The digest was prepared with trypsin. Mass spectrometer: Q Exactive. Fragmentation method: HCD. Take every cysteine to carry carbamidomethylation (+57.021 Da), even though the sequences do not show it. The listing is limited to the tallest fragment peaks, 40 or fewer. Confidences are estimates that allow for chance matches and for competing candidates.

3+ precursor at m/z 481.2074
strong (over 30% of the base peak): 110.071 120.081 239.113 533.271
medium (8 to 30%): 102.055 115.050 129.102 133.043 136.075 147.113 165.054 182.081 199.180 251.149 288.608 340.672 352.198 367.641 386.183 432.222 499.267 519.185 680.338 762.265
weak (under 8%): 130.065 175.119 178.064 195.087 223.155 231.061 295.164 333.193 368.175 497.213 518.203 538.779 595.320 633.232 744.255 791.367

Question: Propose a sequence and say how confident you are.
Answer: CK(gg)DDEFTHLY
Match probability: 99%
Other contenders: none

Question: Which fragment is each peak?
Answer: immonium E (102.055); immonium H (110.071); immonium F (120.081); a1 (133.043); immonium Y (136.075); y1 (182.081); HL-CO internal (223.155); DD internal (231.061); TH internal (239.113); HL internal (251.149); y2 (295.164); y5++ (340.672); THL internal (352.198); FTH internal (386.183); y3 (432.222); FTHL internal (499.267); b3 (518.203); y4 (533.271); b4 (633.232); y5 (680.338); b5-H2O (744.255); b5 (762.265); y6-H2O (791.367)

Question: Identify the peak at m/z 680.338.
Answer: Peak at m/z 680.338, assigned y5: the last 5 residues (FTHLY), charge 1+.